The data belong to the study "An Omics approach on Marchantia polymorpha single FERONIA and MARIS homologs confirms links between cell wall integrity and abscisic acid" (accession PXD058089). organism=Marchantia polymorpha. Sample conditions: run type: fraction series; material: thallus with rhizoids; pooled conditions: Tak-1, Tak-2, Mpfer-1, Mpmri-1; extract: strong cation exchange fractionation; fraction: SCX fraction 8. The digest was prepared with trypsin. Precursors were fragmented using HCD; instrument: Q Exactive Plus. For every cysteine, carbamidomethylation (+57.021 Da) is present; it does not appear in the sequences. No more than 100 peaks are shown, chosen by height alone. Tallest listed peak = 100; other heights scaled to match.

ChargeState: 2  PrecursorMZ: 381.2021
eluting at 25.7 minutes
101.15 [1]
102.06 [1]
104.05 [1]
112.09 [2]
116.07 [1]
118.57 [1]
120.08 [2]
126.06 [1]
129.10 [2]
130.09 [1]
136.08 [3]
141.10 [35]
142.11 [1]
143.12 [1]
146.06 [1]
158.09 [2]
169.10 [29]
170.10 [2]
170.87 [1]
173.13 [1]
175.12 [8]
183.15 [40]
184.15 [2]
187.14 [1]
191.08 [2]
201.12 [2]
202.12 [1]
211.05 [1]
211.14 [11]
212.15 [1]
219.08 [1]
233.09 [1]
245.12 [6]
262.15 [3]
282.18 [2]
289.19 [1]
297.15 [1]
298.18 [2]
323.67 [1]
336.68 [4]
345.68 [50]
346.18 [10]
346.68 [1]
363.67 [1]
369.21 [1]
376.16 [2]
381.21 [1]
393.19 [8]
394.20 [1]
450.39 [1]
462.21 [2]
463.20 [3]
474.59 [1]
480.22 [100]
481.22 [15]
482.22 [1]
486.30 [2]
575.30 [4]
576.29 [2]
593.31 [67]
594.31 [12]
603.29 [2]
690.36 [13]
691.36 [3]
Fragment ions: Imm-M = 104.05 | Imm-R-NH3 = 112.09 | a(2) = 141.10 | a(2) isotope = 142.11 | y(1)-NH3 = 158.09 | b(2) = 169.10 | b(2) isotope = 170.10 | int IS-CO = 173.13 | y(1) = 175.12 | int PI-CO = 183.15 | int PI-CO isotope = 184.15 | int SM-CO = 191.08 | int IS = 201.12 | int PI = 211.14 | int PI isotope = 212.15 | int SM = 219.08 | y(2)-NH3 = 245.12 | y(2) = 262.15 | b(3) = 282.18 | y(5)++ = 297.15 | int PIS = 298.18 | y(6)-H2O++ = 336.68 | y(6)++ = 345.68 | y(6)++ isotope = 346.18 | y(6)++ 2nd isotope = 346.68 | b(4) = 369.21 | y(3)-NH3 = 376.16 | y(3) = 393.19 | y(3) isotope = 394.20 | y(4)-H2O = 462.21 | y(4)-NH3 = 463.20 | y(4) = 480.22 | y(4) isotope = 481.22 | y(4) 2nd isotope = 482.22 | y(5)-H2O = 575.30 | y(5) = 593.31 | y(5) isotope = 594.31 | y(6) = 690.36 | y(6) isotope = 691.36
Best candidate: APISMSR, high
Formula: C31H56N10O10S | Calculated monoisotopic mass: 760.3902 Da | Error: -0.7 ppm | Share of listed intensity explained: 94% | Bonds covered: 6 of 6 | Order taken from the database: none